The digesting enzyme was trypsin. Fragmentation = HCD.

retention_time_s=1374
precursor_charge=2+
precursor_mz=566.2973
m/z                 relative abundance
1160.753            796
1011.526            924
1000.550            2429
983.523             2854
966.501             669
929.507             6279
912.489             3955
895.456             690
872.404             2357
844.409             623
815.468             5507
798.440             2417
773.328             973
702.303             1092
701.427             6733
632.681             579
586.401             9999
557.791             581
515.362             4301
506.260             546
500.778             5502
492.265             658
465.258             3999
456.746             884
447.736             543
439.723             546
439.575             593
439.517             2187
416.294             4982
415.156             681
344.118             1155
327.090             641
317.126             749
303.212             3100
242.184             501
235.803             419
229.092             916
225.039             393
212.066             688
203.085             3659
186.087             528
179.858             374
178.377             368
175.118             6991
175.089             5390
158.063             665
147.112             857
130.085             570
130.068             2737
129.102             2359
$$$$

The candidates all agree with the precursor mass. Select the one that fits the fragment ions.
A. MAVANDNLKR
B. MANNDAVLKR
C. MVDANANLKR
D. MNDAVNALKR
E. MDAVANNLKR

B (MANNDAVLKR).

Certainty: high, 99%
Assigned peaks: y5 586.401, y1 175.118, y6 701.427, y8 929.507, y7 815.468, y9(2+) 500.778, a2 175.089, y3 416.294, y4 515.362, y8(2+) 465.258, y8-NH3 912.489, b2 203.085, y2 303.212, y9-NH3 983.523, y9 1000.550, y7-NH3 798.440, internal NND 344.118, internal NN 229.092, y8-NH3(2+) 456.746, b3 317.126, internal ANND 415.156, y9-NH3(2+) 492.265, parent-NH3(2+) 557.791, internal AN 186.087, internal LK 242.184